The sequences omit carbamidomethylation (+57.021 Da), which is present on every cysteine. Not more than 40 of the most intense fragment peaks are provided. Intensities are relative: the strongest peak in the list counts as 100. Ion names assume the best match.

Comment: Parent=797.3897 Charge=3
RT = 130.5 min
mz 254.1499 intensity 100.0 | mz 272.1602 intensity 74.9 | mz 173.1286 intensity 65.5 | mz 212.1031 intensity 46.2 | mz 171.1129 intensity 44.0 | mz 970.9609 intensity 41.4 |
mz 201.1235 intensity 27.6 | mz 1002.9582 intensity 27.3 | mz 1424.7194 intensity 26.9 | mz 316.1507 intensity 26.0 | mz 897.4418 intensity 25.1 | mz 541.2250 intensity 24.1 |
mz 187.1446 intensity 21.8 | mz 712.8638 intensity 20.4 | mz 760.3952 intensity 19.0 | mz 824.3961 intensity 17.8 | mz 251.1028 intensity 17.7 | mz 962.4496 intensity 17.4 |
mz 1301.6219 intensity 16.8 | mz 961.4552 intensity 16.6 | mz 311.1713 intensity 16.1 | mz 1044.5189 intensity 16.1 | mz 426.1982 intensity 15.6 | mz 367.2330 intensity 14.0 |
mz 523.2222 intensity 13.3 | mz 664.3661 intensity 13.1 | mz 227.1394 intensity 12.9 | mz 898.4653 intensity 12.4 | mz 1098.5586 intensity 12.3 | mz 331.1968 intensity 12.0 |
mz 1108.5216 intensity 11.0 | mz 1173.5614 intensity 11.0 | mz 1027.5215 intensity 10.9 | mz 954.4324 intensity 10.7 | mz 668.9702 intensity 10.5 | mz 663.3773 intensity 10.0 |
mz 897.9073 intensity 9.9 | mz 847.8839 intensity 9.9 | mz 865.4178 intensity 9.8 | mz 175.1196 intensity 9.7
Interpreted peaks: 1027.5215 = y8 | 1098.5586 = y9 | 1424.7194 = y12 | 712.8638 = y12^2 | 201.1235 = b2 | 316.1507 = b3 | 897.4418 = y16-NH3^2 | 173.1286 = a2
Sequence: SIDYTDLSAPTQAEMIQLEHK (90%)
Molecular formula: C103H164N26O37S
Theoretical neutral mass: 2389.1471 Da
Mass error: +0.1 ppm
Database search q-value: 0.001
Organism: Caenorhabditis elegans
Neutral mass: 2389.147 Da
Order taken from the database: S1-I2, Y4-A9, P10-Q12, E14-K21
Likely interfering peptide: GITLPNVDDVQEFHSTINSM[Oxidation]R (3+, m/z 797.06): 171.1129 = b2 | 175.1196 = y1 | 272.1602 = b3 | 824.3961 = y7 | 961.4552 = y8 | 1108.5216 = y9

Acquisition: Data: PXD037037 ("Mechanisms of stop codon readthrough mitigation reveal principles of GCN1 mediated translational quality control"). The study's record names Caenorhabditis elegans and Homo sapiens. Proteins were subjected to digestion with trypsin. Run on Q Exactive HF, fragmented with HCD.